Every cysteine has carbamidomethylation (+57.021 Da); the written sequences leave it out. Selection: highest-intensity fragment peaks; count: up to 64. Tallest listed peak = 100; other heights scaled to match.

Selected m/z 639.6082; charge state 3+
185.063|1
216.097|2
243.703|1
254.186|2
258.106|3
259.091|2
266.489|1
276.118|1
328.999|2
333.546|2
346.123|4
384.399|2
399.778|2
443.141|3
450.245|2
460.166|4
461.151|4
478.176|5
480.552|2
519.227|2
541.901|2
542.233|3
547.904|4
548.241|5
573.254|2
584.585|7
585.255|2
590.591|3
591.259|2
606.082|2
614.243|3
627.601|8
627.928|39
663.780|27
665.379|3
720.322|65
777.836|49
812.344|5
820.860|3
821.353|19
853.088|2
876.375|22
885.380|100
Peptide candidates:
1. KANDESNEHSDVIDSQE (0.90)
Modifications: none | Chemical formula: C75H117N23O36 | Share of listed intensity explained: 75% | Bond coverage: 6 of 16 | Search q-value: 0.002 | Organism: Homo sapiens | Order not shown by the fragments: K1-D11
Ion assignments: int SQ 216.097, y2-H2O 258.106, y2-NH3 259.091, y2 276.118, y3-NH3 346.123, y4-H2O 460.166, y4-NH3 461.151, y4 478.176, y5-H2O 573.254, y5 591.259, b11(2+) 614.243, b12(2+) 663.780, b13(2+) 720.322, b14(2+) 777.836, b15-H2O(2+) 812.344, b15(2+) 821.353, b16-H2O(2+) 876.375, b16(2+) 885.380

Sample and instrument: The origin of the sample is Homo sapiens. Experimental condition: material: recombinant osteopontin in vitro digest; treatment: ADAMTS8 digestion. Enzyme: trypsin. Mass spectrometer Orbitrap Fusion Lumos, fragmentation CID.